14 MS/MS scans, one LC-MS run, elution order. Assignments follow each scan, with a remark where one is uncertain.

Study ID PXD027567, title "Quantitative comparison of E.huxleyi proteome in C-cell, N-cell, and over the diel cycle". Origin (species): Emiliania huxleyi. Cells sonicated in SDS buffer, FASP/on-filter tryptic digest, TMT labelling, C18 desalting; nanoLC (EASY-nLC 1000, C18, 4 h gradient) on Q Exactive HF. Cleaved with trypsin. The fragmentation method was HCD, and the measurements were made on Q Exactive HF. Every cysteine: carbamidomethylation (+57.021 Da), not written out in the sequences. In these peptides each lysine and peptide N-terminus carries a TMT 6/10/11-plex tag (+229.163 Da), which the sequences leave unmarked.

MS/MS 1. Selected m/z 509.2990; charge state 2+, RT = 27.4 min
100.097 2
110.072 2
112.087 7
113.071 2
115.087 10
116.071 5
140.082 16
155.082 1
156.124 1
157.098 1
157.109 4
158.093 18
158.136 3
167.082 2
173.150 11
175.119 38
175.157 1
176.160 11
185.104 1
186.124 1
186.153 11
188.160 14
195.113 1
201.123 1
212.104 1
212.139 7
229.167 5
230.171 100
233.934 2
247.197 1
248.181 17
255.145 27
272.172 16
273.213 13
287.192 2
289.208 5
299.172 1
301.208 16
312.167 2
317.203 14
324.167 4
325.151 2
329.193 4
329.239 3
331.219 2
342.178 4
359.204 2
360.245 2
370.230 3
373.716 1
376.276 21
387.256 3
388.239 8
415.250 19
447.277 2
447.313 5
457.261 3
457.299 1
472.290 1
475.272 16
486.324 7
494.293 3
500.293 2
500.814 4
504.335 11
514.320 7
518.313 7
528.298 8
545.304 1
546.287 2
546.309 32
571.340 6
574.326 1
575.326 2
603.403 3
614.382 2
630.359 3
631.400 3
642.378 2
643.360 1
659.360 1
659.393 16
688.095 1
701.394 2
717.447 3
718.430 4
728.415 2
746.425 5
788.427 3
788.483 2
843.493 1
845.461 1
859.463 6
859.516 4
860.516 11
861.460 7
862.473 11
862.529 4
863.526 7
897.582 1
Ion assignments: 175.119 = y1, 272.172 = y2, 359.204 = y3, 472.290 = y4, 630.359 = y6, 301.208 = b1, 388.239 = b2, 546.309 = b4, 659.393 = b5, 746.425 = b6, 157.109 = y1-H2O, 158.093 = y1-NH3, 255.145 = y2-NH3, 342.178 = y3-NH3, 370.230 = b2-H2O, 528.298 = b4-H2O, 728.415 = b6-H2O, 273.213 = a1, 360.245 = a2, 518.313 = a4, 631.400 = a5, 718.430 = a6, 500.293 = precursor-H2O 2+, 112.087 = immonium R-NH3, 230.171 = tag ion
Match: ASASLSPR, probability 80%

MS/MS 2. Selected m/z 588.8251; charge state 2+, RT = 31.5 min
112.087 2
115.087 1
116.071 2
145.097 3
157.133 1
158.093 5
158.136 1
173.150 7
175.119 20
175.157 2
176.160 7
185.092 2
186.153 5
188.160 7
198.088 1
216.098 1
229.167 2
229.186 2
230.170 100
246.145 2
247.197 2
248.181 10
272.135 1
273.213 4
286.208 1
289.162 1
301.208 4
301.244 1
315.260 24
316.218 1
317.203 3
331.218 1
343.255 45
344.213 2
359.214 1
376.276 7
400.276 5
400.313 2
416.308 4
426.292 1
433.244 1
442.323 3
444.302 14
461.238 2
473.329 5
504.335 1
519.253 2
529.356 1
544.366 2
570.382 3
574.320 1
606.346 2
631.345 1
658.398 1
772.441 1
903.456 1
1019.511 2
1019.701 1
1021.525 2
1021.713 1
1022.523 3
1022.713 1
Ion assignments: 175.119 = y1, 519.253 = y4, 343.255 = b1, 442.323 = b2, 529.356 = b3, 658.398 = b4, 772.441 = b5, 158.093 = y1-NH3, 315.260 = a1, 112.087 = immonium R-NH3, 230.170 = tag ion
Match: LVSENTER, probability 80%

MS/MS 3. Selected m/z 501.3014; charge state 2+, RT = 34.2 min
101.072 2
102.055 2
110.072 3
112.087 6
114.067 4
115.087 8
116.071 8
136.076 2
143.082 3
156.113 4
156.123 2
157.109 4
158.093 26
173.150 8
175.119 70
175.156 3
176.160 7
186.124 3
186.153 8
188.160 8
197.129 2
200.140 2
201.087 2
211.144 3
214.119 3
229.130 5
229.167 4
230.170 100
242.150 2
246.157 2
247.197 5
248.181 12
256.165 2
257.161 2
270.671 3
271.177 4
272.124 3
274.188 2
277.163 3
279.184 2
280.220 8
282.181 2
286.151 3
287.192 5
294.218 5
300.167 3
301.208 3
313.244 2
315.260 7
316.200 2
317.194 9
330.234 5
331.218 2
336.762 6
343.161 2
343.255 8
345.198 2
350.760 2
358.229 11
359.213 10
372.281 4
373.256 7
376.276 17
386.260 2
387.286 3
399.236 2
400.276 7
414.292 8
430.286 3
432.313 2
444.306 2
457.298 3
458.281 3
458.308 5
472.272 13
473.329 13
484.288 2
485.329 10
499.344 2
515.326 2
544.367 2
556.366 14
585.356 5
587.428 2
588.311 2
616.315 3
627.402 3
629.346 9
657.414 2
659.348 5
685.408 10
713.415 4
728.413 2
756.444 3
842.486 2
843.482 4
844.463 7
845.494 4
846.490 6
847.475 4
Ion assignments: 175.119 = y1, 246.157 = y2, 317.194 = y3, 588.311 = y6, 659.348 = y7, 343.255 = b1, 414.292 = b2, 485.329 = b3, 556.366 = b4, 685.408 = b5, 756.444 = b6, 157.109 = y1-H2O, 158.093 = y1-NH3, 229.130 = y2-NH3, 300.167 = y3-NH3, 315.260 = a1, 657.414 = a5, 214.119 = internal-AAA, 272.124 = internal-AAE, 343.161 = internal-AAAE, 102.055 = immonium E, 112.087 = immonium R-NH3, 230.170 = tag ion
Match: IAAAEAAR, probability 60% or LAAAEAAR, probability 30%

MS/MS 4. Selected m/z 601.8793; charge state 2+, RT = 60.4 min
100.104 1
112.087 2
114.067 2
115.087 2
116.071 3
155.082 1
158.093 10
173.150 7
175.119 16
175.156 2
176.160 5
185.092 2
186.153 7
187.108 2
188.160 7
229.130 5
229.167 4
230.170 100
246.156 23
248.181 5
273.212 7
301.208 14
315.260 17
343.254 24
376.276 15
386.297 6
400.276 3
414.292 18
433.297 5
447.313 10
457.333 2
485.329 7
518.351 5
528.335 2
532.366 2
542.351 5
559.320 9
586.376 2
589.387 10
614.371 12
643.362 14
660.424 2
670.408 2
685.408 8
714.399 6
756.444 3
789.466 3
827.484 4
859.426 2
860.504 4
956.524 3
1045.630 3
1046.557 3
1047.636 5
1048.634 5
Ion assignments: 376.276 = y1, 447.313 = y2, 518.351 = y3, 589.387 = y4, 660.424 = y5, 789.466 = y6, 860.504 = y7, 343.254 = b1, 414.292 = b2, 614.371 = b4, 685.408 = b5, 756.444 = b6, 827.484 = b7, 315.260 = a1, 386.297 = a2, 586.376 = a4, 230.170 = tag ion
Match: LAEAAAAK, probability 50% or IAEAAAAK, probability 50%

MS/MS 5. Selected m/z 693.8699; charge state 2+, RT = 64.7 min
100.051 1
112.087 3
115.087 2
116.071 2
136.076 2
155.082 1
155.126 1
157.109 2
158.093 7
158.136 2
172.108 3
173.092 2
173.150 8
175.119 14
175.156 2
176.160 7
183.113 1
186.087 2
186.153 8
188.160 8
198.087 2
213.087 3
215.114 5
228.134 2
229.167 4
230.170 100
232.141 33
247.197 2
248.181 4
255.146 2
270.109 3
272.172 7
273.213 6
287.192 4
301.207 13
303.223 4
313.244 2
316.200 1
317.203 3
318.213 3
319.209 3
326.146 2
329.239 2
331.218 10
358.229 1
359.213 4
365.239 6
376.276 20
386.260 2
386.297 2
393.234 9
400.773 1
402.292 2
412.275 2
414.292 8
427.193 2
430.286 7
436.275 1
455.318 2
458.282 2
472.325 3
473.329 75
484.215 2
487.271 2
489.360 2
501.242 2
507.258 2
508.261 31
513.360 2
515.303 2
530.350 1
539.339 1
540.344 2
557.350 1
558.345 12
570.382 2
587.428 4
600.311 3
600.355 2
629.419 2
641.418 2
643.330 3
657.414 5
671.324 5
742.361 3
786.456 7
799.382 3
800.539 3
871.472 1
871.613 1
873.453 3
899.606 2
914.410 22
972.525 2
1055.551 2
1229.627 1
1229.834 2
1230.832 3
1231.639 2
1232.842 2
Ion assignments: 376.276 = y1, 473.329 = y2, 393.234 = b1, 508.261 = b2, 671.324 = b3, 742.361 = b4, 799.382 = b5, 914.410 = b6, 455.318 = y2-H2O, 365.239 = a1, 643.330 = a3, 270.109 = internal-GDP, 136.076 = immonium Y, 230.170 = tag ion
Match: YDYAGDPK, probability 90%
Precursor error: +1.4 ppm
Share of listed intensity explained: 48%
Backbone bonds with an ion: 7 of 7

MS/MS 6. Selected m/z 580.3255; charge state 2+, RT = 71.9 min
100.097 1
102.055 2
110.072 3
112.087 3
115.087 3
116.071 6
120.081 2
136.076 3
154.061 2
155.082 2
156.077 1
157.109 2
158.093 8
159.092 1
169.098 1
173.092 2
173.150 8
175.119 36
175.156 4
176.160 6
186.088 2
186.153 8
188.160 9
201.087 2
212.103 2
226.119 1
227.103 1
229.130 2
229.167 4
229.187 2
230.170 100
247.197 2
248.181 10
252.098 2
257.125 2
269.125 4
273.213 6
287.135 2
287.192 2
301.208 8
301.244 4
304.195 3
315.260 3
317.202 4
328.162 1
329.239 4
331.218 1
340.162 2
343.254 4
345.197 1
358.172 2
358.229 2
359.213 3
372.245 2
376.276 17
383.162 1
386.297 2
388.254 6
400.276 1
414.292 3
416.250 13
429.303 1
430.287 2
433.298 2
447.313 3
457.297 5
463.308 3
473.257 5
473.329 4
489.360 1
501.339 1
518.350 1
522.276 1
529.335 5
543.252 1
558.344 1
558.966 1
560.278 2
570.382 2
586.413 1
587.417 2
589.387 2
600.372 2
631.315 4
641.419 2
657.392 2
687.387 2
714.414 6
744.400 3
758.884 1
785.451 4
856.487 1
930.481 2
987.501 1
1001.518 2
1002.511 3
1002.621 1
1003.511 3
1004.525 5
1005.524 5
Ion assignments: 175.119 = y1, 560.278 = y6, 631.315 = y7, 744.400 = y8, 416.250 = b1, 529.335 = b2, 600.372 = b3, 657.392 = b4, 714.414 = b5, 785.451 = b6, 856.487 = b7, 157.109 = y1-H2O, 158.093 = y1-NH3, 287.135 = y2-NH3, 358.172 = y3-NH3, 543.252 = y6-NH3, 388.254 = a1, 501.339 = a2, 186.088 = internal-AGG, 257.125 = internal-AGGA, 102.055 = immonium E, 112.087 = immonium R-NH3, 159.092 = immonium W, 230.170 = tag ion
Match: WLAGGAAER, probability 98%
Precursor error: +1.4 ppm
Share of listed intensity explained: 48%
Backbone bonds with an ion: 8 of 8

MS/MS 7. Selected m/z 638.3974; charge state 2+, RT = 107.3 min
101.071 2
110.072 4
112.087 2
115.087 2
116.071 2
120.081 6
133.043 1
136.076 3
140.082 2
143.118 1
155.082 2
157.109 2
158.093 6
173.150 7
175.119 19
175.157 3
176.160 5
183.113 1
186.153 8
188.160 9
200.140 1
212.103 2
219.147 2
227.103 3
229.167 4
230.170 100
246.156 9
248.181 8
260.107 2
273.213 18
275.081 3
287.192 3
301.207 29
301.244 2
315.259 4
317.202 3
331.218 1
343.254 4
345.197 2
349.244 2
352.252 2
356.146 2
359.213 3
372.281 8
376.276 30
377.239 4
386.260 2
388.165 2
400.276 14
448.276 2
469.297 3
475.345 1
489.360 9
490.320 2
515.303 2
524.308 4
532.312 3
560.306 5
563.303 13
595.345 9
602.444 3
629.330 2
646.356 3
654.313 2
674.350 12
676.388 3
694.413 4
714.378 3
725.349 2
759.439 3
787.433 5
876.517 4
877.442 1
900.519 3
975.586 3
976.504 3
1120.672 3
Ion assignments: 376.276 = y1, 489.360 = y2, 602.444 = y3, 876.517 = y5, 287.192 = b1, 400.276 = b2, 560.306 = b3, 674.350 = b4, 787.433 = b5, 900.519 = b6, 372.281 = a2, 532.312 = a3, 646.356 = a4, 759.439 = a5, 388.165 = internal-ICN, 133.043 = immonium C(cam), 230.170 = tag ion
Match: GICNLLK, probability 80%

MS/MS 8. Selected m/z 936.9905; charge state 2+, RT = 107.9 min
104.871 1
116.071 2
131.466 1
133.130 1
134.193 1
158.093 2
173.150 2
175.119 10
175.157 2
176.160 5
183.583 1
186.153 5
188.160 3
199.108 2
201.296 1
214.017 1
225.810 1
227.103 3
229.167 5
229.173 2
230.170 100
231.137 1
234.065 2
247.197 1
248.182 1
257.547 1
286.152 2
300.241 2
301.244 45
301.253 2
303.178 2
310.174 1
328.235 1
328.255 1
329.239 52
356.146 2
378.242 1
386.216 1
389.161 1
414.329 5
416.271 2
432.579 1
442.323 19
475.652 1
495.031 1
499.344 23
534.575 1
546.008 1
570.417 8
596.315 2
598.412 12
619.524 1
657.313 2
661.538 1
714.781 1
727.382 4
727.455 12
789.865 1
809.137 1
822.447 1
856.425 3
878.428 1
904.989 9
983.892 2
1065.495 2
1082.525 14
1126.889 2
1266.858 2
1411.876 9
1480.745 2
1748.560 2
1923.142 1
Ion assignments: 175.119 = y1, 303.178 = y2, 329.239 = b1, 442.323 = b2, 499.344 = b3, 598.412 = b4, 727.455 = b5, 158.093 = y1-NH3, 286.152 = y2-NH3, 386.216 = y3-CH4SO, 727.382 = y6-CH4SO, 856.425 = y7-CH4SO, 1082.525 = y9-CH4SO, 1480.745 = y13-CH4SO, 301.244 = a1, 414.329 = a2, 570.417 = a4, 904.989 = precursor-CH4SO 2+, 199.108 = internal-EP-CO, 227.103 = internal-EP, 356.146 = internal-EPE, 230.170 = tag ion
Match: VIGVEPEENNLM(+15.99)QR, probability 75%

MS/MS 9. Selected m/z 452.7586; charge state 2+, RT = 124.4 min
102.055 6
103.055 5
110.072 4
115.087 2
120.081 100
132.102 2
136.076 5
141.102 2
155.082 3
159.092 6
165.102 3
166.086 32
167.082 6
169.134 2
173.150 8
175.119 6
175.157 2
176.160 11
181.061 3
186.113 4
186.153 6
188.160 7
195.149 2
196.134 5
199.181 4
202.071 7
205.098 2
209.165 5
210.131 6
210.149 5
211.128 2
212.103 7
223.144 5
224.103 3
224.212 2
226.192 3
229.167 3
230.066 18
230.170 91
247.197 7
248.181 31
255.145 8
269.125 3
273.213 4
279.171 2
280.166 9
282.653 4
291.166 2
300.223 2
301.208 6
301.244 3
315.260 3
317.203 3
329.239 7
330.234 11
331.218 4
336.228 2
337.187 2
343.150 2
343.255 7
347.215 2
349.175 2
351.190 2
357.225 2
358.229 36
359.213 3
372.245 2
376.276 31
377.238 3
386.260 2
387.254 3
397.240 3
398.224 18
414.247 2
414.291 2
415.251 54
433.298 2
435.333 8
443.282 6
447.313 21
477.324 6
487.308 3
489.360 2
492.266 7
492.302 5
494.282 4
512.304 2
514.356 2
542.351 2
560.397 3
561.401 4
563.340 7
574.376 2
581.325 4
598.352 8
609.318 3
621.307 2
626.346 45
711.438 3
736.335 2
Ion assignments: no ion series assigned
Match: no confident match

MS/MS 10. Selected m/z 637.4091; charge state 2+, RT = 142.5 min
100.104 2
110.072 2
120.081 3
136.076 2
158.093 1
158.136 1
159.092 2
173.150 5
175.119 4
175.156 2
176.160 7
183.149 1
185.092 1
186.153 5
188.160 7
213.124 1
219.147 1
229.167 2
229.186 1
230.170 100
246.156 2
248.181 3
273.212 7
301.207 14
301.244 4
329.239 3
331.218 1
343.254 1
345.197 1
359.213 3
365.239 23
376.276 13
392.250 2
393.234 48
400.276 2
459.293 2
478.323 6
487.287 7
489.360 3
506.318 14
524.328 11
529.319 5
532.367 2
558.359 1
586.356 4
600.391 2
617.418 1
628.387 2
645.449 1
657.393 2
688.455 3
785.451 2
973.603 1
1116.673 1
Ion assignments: 376.276 = y1, 489.360 = y2, 617.418 = y3, 688.455 = y4, 973.603 = y6, 301.207 = b1, 487.287 = b2, 586.356 = b3, 657.393 = b4, 785.451 = b5, 600.391 = y3-NH3, 273.212 = a1, 459.293 = a2, 558.359 = a3, 159.092 = immonium W, 230.170 = tag ion
Match: AWVAQLK, probability 90%
Precursor error: +6.0 ppm
Share of listed intensity explained: 47%
Backbone bonds with an ion: 6 of 6

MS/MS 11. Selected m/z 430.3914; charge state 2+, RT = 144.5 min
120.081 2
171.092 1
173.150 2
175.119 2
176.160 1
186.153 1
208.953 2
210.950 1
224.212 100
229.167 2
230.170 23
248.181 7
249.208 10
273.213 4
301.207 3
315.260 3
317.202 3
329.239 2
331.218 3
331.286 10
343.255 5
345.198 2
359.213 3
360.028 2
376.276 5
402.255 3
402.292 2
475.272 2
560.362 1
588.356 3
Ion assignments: no ion series assigned
Match: no peptide assigned

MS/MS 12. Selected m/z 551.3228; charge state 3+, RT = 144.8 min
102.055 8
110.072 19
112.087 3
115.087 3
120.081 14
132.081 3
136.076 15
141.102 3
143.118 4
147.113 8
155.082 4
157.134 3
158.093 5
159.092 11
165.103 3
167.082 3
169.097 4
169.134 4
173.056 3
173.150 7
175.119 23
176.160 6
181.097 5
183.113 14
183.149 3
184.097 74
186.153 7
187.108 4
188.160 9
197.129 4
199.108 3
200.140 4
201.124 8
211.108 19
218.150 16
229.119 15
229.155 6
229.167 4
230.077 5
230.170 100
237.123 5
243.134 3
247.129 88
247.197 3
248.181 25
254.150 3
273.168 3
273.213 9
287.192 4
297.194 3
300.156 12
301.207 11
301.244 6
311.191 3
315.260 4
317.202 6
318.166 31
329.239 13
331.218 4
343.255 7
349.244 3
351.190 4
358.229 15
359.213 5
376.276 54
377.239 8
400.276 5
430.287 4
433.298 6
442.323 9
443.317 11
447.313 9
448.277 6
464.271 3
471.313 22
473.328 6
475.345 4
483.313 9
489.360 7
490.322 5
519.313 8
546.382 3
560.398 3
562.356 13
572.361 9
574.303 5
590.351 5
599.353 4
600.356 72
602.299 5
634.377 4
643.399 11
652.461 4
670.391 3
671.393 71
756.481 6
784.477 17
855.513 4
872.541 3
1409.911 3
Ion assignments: no ion series assigned
Match: unassigned

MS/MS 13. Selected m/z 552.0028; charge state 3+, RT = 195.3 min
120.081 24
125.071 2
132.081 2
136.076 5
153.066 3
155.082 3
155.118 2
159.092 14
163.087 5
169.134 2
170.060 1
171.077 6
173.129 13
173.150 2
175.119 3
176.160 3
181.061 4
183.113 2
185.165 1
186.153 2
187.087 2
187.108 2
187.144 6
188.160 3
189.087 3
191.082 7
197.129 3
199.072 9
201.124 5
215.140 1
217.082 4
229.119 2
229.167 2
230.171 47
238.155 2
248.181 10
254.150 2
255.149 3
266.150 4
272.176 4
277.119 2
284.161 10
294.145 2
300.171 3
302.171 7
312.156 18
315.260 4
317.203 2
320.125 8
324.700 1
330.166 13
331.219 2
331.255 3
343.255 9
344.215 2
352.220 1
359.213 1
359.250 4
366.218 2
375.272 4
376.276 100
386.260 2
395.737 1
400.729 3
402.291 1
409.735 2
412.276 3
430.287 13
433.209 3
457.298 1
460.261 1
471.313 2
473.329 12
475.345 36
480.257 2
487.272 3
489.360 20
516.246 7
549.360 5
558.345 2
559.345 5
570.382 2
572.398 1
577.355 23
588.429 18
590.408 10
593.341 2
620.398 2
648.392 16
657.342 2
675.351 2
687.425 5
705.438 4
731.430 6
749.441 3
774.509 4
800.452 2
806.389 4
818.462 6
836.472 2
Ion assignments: no ion series assigned
Match: unidentified

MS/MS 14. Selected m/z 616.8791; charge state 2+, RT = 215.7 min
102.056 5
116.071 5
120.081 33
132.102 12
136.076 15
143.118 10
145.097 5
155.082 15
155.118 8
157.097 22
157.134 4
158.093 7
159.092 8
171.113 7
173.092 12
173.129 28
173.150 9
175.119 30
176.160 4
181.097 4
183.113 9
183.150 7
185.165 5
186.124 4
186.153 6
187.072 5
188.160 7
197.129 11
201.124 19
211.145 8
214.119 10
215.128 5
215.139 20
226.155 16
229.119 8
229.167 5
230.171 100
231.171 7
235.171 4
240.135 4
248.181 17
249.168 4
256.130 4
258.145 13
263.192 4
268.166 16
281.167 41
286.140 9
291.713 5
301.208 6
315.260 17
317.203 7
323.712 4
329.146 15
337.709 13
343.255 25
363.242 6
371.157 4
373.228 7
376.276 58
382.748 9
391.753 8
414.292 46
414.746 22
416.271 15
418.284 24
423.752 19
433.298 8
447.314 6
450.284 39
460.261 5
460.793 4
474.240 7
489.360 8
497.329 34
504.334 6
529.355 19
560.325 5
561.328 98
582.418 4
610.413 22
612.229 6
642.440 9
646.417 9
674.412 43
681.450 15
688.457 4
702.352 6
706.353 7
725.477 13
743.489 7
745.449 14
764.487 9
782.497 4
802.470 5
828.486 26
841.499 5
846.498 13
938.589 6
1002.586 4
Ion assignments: no ion series assigned
Match: not identified